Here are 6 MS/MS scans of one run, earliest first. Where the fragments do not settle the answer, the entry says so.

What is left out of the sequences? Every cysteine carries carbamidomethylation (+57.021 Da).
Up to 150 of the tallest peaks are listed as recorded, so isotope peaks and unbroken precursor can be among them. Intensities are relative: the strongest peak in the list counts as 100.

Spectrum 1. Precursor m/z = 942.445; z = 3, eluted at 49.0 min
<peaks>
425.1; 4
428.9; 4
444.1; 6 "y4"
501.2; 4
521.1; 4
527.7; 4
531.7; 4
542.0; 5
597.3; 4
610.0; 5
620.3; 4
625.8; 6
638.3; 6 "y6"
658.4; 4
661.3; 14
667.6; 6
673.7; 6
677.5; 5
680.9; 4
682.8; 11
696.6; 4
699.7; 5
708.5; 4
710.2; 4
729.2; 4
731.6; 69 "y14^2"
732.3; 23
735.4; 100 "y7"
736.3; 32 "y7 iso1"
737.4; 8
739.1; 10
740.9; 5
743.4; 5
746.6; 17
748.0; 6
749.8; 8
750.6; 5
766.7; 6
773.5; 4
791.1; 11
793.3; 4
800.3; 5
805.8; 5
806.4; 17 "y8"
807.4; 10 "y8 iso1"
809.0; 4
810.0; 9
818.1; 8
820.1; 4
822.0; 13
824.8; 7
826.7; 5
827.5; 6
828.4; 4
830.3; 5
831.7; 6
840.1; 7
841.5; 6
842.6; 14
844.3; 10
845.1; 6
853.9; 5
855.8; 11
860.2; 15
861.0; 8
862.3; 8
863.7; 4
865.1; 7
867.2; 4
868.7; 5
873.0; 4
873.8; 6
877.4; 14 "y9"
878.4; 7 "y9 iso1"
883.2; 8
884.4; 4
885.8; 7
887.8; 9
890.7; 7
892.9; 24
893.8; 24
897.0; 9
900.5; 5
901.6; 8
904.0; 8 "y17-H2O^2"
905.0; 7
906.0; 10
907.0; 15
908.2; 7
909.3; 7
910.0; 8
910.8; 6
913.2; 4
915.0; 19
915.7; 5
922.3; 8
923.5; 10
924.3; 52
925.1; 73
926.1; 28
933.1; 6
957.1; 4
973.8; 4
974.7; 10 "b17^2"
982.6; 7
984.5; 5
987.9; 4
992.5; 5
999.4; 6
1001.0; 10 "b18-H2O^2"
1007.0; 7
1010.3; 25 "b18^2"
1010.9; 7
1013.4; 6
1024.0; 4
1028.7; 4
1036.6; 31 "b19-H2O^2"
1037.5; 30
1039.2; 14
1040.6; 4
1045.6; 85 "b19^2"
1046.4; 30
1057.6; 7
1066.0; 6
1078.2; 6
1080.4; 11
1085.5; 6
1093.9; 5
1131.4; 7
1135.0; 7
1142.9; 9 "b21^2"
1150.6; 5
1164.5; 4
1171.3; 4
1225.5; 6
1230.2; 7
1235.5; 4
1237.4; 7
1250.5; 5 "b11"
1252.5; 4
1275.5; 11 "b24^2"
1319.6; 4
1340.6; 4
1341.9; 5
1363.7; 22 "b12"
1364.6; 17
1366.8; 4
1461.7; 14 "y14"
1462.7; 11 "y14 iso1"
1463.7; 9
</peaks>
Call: KNVAIDDDEYSLPQDDEAAPPPPAEK isolated at M+1, probability 0.90

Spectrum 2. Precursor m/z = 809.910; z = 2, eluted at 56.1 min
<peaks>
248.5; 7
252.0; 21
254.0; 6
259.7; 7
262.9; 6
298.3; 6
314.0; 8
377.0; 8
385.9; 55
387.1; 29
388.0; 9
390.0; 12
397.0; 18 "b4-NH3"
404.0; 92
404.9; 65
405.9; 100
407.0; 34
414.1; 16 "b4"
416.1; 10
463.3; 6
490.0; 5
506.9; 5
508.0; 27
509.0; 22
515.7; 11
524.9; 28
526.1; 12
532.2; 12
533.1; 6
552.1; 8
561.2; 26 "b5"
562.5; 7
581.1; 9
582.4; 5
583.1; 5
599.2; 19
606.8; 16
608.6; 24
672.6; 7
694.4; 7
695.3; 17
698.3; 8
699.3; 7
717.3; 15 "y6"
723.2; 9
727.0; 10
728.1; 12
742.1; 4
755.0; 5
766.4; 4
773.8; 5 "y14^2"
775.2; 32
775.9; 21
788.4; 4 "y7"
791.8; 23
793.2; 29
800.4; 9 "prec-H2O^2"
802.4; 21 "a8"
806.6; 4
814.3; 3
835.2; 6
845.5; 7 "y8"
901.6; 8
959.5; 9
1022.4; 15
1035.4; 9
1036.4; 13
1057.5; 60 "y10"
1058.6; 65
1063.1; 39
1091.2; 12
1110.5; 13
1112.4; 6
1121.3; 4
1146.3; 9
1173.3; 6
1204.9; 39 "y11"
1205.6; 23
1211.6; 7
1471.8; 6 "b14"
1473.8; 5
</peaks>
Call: ANEVFPDGAQSELLK isolated at M+1, probability 0.99

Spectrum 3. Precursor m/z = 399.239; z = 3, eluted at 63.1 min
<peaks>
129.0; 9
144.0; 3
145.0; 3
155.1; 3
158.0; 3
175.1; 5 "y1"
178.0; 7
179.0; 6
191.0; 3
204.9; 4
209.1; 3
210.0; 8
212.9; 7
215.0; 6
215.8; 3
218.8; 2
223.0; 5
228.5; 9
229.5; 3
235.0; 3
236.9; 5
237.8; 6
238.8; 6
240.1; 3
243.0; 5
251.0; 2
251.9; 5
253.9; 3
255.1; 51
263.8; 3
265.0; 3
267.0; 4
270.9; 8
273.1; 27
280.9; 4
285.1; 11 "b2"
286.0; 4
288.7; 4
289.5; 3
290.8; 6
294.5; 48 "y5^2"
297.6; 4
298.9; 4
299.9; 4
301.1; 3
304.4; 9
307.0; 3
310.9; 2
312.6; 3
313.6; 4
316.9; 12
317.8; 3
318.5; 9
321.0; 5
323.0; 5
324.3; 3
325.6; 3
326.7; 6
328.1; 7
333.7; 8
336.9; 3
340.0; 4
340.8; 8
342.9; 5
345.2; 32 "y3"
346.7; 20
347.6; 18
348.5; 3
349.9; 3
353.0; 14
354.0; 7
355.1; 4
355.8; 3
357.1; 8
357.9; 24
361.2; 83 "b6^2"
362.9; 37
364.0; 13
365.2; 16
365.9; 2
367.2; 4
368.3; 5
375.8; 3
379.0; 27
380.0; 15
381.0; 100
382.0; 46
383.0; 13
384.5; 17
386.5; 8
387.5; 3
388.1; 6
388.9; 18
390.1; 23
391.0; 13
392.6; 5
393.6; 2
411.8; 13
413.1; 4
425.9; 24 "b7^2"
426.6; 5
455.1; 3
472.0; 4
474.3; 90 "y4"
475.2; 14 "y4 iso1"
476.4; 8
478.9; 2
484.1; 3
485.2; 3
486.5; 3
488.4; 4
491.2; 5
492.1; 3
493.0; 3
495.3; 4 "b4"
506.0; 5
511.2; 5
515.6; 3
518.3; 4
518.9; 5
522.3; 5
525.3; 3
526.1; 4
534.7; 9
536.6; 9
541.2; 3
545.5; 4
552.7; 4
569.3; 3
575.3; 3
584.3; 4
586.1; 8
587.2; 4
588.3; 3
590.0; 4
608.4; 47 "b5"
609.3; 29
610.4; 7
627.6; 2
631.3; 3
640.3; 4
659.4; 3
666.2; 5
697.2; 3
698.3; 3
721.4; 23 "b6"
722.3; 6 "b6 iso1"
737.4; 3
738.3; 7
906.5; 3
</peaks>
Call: FHIPLIEGLR isolated at M+1, probability 0.99

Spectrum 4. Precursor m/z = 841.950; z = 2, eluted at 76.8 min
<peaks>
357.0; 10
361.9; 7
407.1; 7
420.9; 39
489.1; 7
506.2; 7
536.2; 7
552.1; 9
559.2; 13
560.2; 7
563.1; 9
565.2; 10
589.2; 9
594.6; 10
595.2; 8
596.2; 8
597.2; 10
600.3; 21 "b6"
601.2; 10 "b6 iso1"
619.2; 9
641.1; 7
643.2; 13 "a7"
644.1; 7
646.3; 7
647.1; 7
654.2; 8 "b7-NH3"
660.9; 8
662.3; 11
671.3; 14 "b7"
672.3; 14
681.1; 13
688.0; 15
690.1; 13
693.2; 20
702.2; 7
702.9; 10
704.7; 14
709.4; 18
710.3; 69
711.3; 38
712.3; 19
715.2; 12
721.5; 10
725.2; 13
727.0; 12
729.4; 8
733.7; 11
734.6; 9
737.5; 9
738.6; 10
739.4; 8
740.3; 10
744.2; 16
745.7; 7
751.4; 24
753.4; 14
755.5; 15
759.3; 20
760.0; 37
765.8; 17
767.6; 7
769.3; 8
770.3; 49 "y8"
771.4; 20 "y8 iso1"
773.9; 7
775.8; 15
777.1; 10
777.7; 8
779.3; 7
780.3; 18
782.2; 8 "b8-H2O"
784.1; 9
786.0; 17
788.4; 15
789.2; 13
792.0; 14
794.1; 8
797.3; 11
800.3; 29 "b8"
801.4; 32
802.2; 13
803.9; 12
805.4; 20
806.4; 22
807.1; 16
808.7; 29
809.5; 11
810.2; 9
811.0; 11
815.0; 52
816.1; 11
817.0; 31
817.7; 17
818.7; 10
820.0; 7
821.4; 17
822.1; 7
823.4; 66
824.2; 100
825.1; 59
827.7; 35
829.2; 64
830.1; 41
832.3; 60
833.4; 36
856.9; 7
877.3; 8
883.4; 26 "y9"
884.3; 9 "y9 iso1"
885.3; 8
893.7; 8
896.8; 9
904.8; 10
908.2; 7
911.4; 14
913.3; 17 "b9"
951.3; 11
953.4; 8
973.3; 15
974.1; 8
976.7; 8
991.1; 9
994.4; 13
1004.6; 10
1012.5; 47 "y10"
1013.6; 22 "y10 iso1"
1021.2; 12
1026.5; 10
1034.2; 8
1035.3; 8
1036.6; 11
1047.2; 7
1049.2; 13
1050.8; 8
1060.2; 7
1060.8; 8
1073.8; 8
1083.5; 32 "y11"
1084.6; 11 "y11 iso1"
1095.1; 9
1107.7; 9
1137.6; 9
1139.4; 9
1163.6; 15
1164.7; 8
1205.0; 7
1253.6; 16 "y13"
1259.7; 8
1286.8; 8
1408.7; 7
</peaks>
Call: N(+0.98)QDAGLAELPATVAALK, probability 0.30; NQ(+0.98)DAGLAELPATVAALK, probability 0.10; another sequence or form, probability 0.60

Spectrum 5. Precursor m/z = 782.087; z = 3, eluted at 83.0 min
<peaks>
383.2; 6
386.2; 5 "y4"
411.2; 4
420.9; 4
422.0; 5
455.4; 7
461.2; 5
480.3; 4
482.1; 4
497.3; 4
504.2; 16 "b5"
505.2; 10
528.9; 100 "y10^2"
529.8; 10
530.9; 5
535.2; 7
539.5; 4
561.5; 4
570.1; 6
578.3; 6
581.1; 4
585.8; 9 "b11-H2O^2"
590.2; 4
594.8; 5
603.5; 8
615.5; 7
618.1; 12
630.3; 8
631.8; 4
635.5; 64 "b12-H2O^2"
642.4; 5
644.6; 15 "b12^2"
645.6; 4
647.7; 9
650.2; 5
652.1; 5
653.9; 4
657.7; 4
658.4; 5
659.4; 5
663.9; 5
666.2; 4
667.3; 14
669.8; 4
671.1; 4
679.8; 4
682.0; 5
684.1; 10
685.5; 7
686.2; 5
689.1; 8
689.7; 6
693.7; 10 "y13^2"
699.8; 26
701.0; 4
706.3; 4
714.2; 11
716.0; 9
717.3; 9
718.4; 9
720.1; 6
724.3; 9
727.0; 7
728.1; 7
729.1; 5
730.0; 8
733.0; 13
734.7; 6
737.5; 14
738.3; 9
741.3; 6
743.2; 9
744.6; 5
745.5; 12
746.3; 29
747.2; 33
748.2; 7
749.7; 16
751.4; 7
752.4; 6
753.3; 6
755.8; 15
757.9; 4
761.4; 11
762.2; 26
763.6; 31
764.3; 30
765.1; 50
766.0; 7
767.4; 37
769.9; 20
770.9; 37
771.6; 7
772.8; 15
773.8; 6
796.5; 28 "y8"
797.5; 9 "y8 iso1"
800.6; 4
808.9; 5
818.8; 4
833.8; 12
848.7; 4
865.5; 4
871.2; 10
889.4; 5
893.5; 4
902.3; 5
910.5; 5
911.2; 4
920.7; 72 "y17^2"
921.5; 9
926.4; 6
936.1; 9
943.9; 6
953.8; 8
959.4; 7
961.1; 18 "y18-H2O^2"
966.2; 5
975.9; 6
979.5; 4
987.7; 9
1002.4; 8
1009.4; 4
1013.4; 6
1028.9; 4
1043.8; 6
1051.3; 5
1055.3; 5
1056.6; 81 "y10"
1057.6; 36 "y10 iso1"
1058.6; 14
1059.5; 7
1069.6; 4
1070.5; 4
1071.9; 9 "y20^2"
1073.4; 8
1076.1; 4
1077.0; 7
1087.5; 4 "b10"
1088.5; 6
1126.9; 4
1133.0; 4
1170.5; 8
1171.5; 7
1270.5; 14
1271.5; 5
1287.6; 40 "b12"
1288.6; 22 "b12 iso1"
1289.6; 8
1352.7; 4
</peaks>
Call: SIFGVPVEEETVPYPSLIPAAK isolated at M+1, probability 0.90

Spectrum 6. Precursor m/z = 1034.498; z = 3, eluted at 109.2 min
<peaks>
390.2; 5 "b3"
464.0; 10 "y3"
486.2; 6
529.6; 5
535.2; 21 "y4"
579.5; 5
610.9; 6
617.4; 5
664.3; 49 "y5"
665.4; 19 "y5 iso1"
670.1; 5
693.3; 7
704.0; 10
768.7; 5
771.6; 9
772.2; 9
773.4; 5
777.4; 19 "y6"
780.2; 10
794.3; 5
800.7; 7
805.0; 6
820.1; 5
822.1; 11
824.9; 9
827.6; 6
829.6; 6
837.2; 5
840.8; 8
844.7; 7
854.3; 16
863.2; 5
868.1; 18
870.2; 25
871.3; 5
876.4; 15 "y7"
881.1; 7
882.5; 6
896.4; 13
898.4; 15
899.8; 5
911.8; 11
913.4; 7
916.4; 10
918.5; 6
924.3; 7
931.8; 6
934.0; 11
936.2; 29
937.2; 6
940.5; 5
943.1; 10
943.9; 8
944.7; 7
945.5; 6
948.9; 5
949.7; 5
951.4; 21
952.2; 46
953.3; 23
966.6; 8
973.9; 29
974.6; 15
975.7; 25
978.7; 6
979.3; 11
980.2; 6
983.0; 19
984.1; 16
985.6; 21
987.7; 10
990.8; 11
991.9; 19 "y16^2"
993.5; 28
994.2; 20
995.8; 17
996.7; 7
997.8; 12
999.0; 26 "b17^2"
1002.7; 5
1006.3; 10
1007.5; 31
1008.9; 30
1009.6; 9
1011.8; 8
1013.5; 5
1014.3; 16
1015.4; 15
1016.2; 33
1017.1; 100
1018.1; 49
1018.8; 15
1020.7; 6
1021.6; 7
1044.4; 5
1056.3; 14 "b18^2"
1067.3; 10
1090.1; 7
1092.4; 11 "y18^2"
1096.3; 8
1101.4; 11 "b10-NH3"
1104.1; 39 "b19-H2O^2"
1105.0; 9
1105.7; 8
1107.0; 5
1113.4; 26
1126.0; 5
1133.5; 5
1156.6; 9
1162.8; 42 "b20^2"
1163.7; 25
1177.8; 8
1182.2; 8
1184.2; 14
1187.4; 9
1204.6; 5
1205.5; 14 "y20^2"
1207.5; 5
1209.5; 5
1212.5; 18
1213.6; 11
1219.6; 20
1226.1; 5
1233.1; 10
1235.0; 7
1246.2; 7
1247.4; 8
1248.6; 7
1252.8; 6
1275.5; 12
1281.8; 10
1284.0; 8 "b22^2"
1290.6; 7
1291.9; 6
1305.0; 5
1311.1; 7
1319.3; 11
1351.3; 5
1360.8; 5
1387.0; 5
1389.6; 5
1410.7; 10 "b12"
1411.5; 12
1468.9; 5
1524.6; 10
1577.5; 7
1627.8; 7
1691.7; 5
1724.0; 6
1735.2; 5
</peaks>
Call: EIFGPFQVVTEYSEEQLDLVLEACER isolated at M+1, probability 0.65; EIFGPFQVVTEYSEDQLELVLEACER isolated at M+1, probability 0.25

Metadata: Proteins were subjected to digestion with trypsin. Fragmentation technique: CID. Fragment m/z values are accurate only to about 0.5.